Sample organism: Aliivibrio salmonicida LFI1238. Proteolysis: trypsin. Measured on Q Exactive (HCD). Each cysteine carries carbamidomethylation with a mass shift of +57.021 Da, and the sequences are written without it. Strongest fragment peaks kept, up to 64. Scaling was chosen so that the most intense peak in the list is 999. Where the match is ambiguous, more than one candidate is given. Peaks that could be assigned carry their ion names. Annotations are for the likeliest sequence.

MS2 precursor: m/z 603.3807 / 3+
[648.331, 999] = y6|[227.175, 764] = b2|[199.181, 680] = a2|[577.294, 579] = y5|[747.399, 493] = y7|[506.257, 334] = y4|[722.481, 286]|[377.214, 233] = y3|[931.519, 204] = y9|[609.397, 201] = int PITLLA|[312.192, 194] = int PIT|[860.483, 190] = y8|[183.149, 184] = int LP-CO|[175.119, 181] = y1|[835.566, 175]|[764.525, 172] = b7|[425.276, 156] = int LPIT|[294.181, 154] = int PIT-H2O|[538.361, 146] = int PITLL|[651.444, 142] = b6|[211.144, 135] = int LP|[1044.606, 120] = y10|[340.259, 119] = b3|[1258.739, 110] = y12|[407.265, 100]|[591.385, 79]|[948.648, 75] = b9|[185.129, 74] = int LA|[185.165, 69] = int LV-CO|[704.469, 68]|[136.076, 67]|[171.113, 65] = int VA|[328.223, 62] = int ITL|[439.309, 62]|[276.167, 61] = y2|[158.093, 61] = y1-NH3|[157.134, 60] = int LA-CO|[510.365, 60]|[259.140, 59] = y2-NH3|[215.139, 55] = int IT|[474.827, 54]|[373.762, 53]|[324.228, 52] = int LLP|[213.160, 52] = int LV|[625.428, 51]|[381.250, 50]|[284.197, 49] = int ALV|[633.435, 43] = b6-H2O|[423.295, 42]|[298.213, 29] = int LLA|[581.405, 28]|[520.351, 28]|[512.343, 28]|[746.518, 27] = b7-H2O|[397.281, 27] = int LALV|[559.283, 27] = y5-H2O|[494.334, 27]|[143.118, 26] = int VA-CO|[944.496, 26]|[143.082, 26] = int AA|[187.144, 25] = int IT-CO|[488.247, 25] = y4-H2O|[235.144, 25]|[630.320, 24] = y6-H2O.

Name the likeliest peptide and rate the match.
  LLLPITLLALVAAETTR - 99%

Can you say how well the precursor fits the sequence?
theoretical_mz=603.3800; error=+1.1 ppm.

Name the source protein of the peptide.
Membrane protein (VSAL_II0074, B6EQ60), residues 23 to 39.